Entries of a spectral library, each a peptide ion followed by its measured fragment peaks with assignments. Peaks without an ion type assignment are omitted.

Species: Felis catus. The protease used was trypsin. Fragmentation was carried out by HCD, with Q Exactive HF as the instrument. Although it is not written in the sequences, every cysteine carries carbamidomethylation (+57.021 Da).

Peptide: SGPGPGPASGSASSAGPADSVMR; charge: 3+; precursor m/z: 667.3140
175.119 15 y_1
226.119 16 int(GPA)
256.130 6 int(PAS)
281.126 4 b_4-H2O
284.125 100 int(PAD)
289.134 5 y_2-NH3
299.136 7 b_4
306.160 4 y_2
309.157 2 int(GPGP)
323.170 3 int(PGPA)
341.146 4 int(GPAD)
371.156 7 int(PADS)
388.192 19 y_7²⁺
435.201 4 b_6-H2O
453.213 6 b_6
477.246 2 int(PGPGPA)
492.260 32 y_4
603.292 2 b_8-H2O
607.286 20 y_5
621.296 4 b_8
678.325 19 y_6
708.328 4 b_9
775.377 30 y_7
815.366 2 y_8-NH3
832.400 34 y_8
852.383 5 b_11
903.436 9 y_9
How sure: high

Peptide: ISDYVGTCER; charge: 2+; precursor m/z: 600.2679
84.045 6 Imm-E-H2O
86.097 100 Imm-L/I
102.055 8 Imm-E
112.087 4 Imm-R-NH3
129.103 18 int(VG-CO)
129.113 2 Imm-R
133.043 2 Imm-C(cam)
136.076 51 Imm-Y
157.097 2 int(VG)
158.093 5 y_1-NH3
159.077 3 int(GT)
173.129 24 a_2
175.072 2 int(SD-CO)
175.119 41 y_1
183.113 5 b_2-H2O
201.124 15 b_2
203.066 4 int(SD)
235.144 9 int(YV-CO)
251.103 15 int(DY-CO)
262.086 1 int(TC)
263.139 3 int(YV)
272.072 2 int(CE-H2O)
279.098 6 int(DY)
287.137 1 y_2-NH3
290.081 1 int(CE)
298.140 14 b_3-H2O
304.162 13 y_2
316.151 19 b_3
366.130 15 int(SDY)
447.167 6 y_3-NH3
464.193 4 y_3
565.243 5 y_4
604.255 3 y_5-H2O
605.240 7 y_5-NH3
622.262 64 y_5
721.331 30 y_6
884.396 22 y_7
999.422 17 y_8
1068.442 4 y_9-H2O
1086.454 21 y_9
How sure: high